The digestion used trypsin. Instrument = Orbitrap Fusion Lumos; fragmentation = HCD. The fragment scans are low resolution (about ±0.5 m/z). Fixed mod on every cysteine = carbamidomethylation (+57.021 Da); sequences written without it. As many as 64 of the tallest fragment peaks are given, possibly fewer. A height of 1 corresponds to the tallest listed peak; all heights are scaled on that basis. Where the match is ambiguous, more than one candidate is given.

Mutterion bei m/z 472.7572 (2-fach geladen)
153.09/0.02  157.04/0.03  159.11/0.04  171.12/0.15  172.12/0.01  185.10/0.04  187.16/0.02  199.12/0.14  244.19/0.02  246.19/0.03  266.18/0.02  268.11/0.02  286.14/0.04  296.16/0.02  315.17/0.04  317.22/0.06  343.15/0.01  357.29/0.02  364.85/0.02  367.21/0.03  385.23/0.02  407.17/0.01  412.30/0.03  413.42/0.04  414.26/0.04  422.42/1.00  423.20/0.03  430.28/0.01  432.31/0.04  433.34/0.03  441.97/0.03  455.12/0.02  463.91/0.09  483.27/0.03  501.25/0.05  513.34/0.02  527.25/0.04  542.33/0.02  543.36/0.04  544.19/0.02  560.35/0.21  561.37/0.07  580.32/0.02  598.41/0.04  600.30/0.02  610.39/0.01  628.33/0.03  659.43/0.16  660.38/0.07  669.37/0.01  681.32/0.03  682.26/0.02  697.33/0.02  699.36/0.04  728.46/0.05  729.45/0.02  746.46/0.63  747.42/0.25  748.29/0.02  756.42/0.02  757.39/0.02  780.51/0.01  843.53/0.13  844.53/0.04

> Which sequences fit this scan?
- TPSVQDAVK	high

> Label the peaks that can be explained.
a2	171.12
b2	199.12
y2	246.19
b3-18	268.11
b3	286.14
y3	317.22
b4-18	367.21
y4-18	414.26
y8^2	422.42
y4	432.31
prec-18^2	463.91
b5	513.34
y5-18	542.33
y5-17	543.36
y5-17 13C	544.19
y5	560.35
y5 13C	561.37
a6	600.30
b6	628.33
y6	659.43
y6 13C	660.38
b7-18	681.32
b7	699.36
y7-18	728.46
y7	746.46
y7 13C	747.42
y8	843.53
y8 13C	844.53